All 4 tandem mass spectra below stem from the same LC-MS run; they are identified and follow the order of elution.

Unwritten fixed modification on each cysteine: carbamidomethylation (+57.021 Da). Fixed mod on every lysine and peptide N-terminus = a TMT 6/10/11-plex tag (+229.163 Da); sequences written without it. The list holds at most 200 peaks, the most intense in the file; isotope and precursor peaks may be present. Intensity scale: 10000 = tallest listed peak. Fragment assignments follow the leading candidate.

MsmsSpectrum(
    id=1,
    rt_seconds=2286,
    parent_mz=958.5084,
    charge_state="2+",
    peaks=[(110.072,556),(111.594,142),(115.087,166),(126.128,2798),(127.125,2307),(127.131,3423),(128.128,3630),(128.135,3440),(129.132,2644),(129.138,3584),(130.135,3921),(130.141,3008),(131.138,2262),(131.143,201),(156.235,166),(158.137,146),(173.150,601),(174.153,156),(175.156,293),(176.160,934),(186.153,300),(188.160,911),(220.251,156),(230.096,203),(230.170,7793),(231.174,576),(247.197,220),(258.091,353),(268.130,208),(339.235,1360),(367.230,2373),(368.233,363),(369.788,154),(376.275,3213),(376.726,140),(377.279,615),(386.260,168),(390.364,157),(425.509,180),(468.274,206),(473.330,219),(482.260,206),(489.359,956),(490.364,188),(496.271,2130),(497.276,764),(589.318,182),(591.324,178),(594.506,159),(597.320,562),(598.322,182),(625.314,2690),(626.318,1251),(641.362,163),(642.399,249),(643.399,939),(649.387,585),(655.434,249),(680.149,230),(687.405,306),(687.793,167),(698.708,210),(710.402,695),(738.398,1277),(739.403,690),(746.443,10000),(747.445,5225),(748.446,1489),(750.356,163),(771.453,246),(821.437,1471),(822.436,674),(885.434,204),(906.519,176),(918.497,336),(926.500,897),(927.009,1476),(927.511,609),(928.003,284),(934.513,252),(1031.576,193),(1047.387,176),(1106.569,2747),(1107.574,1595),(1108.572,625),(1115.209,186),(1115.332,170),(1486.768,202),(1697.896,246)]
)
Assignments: y1 = 376.275, y2 = 489.359, y3 = 649.387, y4 = 746.443, y6 = 918.497, y7 = 1031.576, b1 = 367.230, b2 = 496.271, b3 = 625.314, b4 = 738.398, b5 = 885.434, b5-CH4SO = 821.437, b8-CH4SO = 1106.569, a1 = 339.235, a2 = 468.274, a3 = 597.320, a4 = 710.402, precursor-CH4SO 2+ = 926.500, int PC-CO = 230.096, int PC = 258.091, imm H = 110.072, cleaved tag = 230.170, tag reporter = 126.128, tag reporter = 127.125, tag reporter = 127.131, tag reporter = 128.128, tag reporter = 128.135, tag reporter = 129.132, tag reporter = 129.138, tag reporter = 130.135, tag reporter = 130.141, tag reporter = 131.138, tag reporter = 131.143, cleaved tag iso1 = 231.174, b1 iso1 = 368.233, y1 iso1 = 377.279, y2 iso1 = 490.364, b2 iso1 = 497.276, a3 iso1 = 598.322, b3 iso1 = 626.318, b4 iso1 = 739.403, y4 iso1 = 747.445, y4 iso2 = 748.446, b5-CH4SO iso1 = 822.436, precursor-CH4SO 2+ iso1 = 927.009, precursor-CH4SO 2+ iso2 = 927.511, b8-CH4SO iso1 = 1107.574, b8-CH4SO iso2 = 1108.572
Suggested sequence: HEELM[Oxidation]LGDPCLK
Estimated confidence: 99%

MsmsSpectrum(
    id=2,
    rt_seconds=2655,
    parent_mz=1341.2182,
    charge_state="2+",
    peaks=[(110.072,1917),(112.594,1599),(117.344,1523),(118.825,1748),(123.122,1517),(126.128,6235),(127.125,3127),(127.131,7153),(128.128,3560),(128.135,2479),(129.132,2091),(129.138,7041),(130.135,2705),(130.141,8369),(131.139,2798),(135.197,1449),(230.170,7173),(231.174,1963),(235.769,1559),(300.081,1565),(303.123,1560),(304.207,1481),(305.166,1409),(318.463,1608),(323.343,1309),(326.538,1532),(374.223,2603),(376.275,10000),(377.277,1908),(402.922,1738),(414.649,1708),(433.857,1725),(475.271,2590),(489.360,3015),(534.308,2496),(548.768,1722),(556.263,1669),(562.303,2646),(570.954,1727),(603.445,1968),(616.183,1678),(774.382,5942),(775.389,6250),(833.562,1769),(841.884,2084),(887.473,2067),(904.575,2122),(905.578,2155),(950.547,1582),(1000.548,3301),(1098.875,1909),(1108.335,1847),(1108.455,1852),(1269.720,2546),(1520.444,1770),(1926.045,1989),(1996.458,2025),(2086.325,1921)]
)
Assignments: y1 = 376.275, y2 = 489.360, y10 = 1269.720, b2 = 374.223, b3 = 475.271, b4 = 562.303, b6 = 774.382, b7 = 887.473, b8 = 1000.548, a4 = 534.308, imm H = 110.072, cleaved tag = 230.170, tag reporter = 126.128, tag reporter = 127.125, tag reporter = 127.131, tag reporter = 128.128, tag reporter = 128.135, tag reporter = 129.132, tag reporter = 129.138, tag reporter = 130.135, tag reporter = 130.141, tag reporter = 131.139, cleaved tag iso1 = 231.174, y1 iso1 = 377.277
Suggested sequence: GSTSPDLLM[Oxidation]HQGPPDTAEIIK
Estimated confidence: 90%

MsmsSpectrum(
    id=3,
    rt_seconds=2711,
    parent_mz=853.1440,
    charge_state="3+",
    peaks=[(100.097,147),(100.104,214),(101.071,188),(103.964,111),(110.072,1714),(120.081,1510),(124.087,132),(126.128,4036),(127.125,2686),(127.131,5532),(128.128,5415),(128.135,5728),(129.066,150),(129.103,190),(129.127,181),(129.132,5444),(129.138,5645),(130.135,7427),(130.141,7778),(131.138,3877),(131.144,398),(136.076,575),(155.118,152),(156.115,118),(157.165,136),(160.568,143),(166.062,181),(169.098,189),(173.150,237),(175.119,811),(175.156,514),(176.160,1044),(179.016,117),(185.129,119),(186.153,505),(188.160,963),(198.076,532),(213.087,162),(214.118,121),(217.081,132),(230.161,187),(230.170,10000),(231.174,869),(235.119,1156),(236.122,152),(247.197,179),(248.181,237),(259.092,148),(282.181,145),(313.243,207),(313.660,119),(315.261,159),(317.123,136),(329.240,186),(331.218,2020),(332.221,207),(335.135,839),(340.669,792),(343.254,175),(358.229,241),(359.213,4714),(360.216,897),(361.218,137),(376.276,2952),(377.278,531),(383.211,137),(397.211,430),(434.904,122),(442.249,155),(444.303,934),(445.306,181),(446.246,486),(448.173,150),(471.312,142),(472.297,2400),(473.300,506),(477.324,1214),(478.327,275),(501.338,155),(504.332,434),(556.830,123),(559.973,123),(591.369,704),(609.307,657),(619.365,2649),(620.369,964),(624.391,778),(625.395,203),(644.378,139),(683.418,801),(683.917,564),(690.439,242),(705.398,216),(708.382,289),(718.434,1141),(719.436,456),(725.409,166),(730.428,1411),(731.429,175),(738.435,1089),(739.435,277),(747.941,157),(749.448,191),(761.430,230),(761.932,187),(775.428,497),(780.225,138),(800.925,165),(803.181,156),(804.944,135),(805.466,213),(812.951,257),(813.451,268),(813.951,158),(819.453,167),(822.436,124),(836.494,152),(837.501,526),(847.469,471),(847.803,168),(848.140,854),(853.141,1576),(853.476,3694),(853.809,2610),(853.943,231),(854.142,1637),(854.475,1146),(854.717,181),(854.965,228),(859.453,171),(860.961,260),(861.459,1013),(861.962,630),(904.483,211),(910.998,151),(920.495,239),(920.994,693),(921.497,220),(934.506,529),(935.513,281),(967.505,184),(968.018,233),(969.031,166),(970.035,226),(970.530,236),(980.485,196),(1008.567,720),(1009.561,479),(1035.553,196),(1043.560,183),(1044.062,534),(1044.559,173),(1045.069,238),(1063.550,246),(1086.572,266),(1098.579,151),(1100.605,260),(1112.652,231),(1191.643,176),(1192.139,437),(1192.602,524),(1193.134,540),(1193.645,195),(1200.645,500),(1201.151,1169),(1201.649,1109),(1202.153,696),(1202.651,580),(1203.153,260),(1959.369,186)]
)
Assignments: y1 = 376.276, y2 = 477.324, y3 = 624.391, y4 = 738.435, y5 = 837.501, y7 = 1008.567, y8 2+ = 683.418, y9 2+ = 747.941, y12 2+ = 920.495, y13 2+ = 970.035, y14 2+ = 1043.560, b1 = 359.213, b2 = 472.297, b3 = 619.365, b4 = 718.434, b5 = 805.466, b6 = 934.506, b7 = 1063.550, b8 = 1192.602, b9 2+ = 775.428, b11 2+ = 860.961, y2-H2O 2+ = 230.161, a1 = 331.218, a2 = 444.303, a3 = 591.369, a4 = 690.439, a7 = 1035.553, precursor-NH3 3+ = 847.469, precursor 3+ = 853.141, int NV = 214.118, int SE = 217.081, int EE = 259.092, imm F = 120.081, cleaved tag = 230.170, tag reporter = 126.128, tag reporter = 127.125, tag reporter = 127.131, tag reporter = 128.128, tag reporter = 128.135, tag reporter = 129.127, tag reporter = 129.132, tag reporter = 129.138, tag reporter = 130.135, tag reporter = 130.141, tag reporter = 131.138, tag reporter = 131.144, cleaved tag iso1 = 231.174, a1 iso1 = 332.221, b1 iso1 = 360.216, b1 iso2 = 361.218, y1 iso1 = 377.278, a2 iso1 = 445.306, b2 iso1 = 473.300, y2 iso1 = 478.327, b3 iso1 = 620.369, y3 iso1 = 625.395, y8 2+ iso1 = 683.917, b4 iso1 = 719.436, y4 iso1 = 739.435, precursor-NH3 3+ iso1 = 847.803, precursor 3+ iso1 = 853.476, precursor 3+ iso2 = 853.809, precursor 3+ iso3 = 854.142, b6 iso1 = 935.513, y13 2+ iso1 = 970.530
Suggested sequence: EIFVSEEEKGNVNFTK
Estimated confidence: 99%

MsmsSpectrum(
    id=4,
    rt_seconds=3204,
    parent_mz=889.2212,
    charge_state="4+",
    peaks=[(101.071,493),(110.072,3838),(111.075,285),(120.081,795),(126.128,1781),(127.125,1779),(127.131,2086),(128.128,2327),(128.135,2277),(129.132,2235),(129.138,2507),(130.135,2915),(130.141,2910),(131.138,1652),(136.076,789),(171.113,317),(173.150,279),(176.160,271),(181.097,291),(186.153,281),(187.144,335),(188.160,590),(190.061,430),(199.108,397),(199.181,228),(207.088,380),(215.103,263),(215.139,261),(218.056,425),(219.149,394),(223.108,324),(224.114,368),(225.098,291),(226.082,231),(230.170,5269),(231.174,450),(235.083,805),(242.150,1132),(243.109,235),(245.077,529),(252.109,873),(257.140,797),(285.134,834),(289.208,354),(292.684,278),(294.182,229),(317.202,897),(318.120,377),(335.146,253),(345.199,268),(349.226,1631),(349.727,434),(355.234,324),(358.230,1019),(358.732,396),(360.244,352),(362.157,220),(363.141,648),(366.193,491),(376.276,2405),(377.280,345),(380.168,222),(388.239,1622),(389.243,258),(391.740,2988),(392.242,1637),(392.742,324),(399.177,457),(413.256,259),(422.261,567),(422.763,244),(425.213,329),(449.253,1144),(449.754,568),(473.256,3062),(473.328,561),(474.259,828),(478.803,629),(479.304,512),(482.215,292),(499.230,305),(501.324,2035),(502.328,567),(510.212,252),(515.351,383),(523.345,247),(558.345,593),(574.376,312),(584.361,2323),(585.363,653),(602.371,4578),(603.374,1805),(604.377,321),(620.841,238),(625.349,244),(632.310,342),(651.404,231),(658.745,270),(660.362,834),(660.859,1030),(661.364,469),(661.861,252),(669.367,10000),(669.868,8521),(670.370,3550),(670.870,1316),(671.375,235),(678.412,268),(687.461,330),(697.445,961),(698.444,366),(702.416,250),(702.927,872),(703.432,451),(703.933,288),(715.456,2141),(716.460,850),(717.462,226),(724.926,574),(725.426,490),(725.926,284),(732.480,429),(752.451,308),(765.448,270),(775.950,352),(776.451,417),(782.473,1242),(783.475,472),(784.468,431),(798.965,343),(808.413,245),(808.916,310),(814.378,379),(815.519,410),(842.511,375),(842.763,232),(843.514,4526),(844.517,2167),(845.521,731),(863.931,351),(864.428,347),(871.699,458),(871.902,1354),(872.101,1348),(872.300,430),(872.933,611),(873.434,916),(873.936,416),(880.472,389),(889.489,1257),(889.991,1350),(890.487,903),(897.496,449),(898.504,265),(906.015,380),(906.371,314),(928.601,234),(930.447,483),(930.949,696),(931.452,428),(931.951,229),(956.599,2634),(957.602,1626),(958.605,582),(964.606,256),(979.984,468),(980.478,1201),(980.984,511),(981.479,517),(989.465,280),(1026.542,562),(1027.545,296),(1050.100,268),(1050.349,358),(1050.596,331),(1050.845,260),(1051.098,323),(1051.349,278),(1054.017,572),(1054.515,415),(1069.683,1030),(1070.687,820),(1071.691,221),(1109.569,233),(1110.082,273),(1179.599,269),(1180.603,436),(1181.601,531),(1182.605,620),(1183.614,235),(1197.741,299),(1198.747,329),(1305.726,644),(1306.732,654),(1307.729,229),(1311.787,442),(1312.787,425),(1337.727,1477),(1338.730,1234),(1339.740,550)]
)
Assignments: y1 = 376.276, y4 = 782.473, y4 2+ = 391.740, y5 = 897.496, y5 2+ = 449.253, y6 = 1026.542, y8 2+ = 620.841, y9 = 1337.727, y9 2+ = 669.367, y11 2+ = 808.413, y12 2+ = 872.933, y13 2+ = 930.447, y14 2+ = 979.984, b1 = 317.202, b2 = 388.239, b3 = 501.324, b4 = 602.371, b5 = 715.456, b6 = 843.514, b7 = 956.599, b8 = 1069.683, b9 = 1197.741, b10 = 1311.787, b11 2+ = 724.926, y2-NH3 = 515.351, y3-NH3 = 678.412, y4-NH3 = 765.448, y5-NH3 = 880.472, y9-H2O 2+ = 660.362, y9-NH3 2+ = 660.859, y12-H2O 2+ = 863.931, b4-H2O = 584.361, b5-H2O = 697.445, a1 = 289.208, a2 = 360.244, a3 = 473.328, a4 = 574.376, a5 = 687.461, a6 = 815.519, a7 = 928.601, int PT-CO = 171.113, int PT-H2O = 181.097, int LT-CO = 187.144, int PT = 199.108, int VD = 215.103, int LT = 215.139, int NH-CO = 224.114, int IQ = 242.150, int QN = 243.109, int DE = 245.077, int NH = 252.109, int HF-CO = 257.140, int HF = 285.134, int IQL = 355.234, int QNH = 380.168, int NHF = 399.177, int HFVD = 499.230, imm Q = 101.071, imm H = 110.072, imm F = 120.081, imm Y = 136.076, cleaved tag = 230.170, tag reporter = 126.128, tag reporter = 127.125, tag reporter = 127.131, tag reporter = 128.128, tag reporter = 128.135, tag reporter = 129.132, tag reporter = 129.138, tag reporter = 130.135, tag reporter = 130.141, tag reporter = 131.138, imm H iso1 = 111.075, cleaved tag iso1 = 231.174, y1 iso1 = 377.280, b2 iso1 = 389.243, y4 2+ iso1 = 392.242, y4 2+ iso2 = 392.742, y5 2+ iso1 = 449.754, b3 iso1 = 502.328, b4-H2O iso1 = 585.363, b4 iso1 = 603.374, b4 iso2 = 604.377, y9-NH3 2+ iso1 = 661.364, y9-NH3 2+ iso2 = 661.861, y9 2+ iso1 = 669.868, y9 2+ iso2 = 670.370, y9 2+ iso3 = 670.870, b5-H2O iso1 = 698.444, b5 iso1 = 716.460, b5 iso2 = 717.462, b11 2+ iso1 = 725.426, b11 2+ iso2 = 725.926, y4 iso1 = 783.475, y11 2+ iso1 = 808.916, b6 iso1 = 844.517, b6 iso2 = 845.521, y12-H2O 2+ iso1 = 864.428, y12 2+ iso1 = 873.434, y12 2+ iso2 = 873.936, y5 iso1 = 898.504, y13 2+ iso1 = 930.949, y13 2+ iso2 = 931.452, y13 2+ iso3 = 931.951, b7 iso1 = 957.602, b7 iso2 = 958.605, y6 iso1 = 1027.545, b8 iso1 = 1070.687, b8 iso2 = 1071.691, b9 iso1 = 1198.747, b10 iso1 = 1312.787, y9 iso1 = 1338.730, y9 iso2 = 1339.740
Suggested sequence: SALTIQLIQNHFVDEYDPTIEDSYRK
Estimated confidence: 99%
Likely interfering peptide: GADPEDVITGAFK, charge 2, m/z 889.49; its peaks: b2 = 358.230, b3 = 473.256, y2 = 523.345, y4 = 651.404, y5 = 752.451, b6 = 814.378, y7 = 964.606, y10 = 1305.726

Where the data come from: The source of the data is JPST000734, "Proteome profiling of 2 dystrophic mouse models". Taxonomy: Mus musculus. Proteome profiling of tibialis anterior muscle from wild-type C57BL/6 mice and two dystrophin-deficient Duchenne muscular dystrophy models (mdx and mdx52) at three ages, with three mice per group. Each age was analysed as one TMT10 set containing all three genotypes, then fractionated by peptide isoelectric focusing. Experimental condition: strain: C57BL/6 background; material: tibialis anterior muscle; health: mixed: healthy and Duchenne muscular dystrophy models; time: 80 weeks of age; multiplexed genotypes: wild type, mdx, mdx52 (3 mice each); fraction: IEF fraction 49. The protease here was trypsin. For these measurements the instrument was Q Exactive and fragmentation was done by HCD.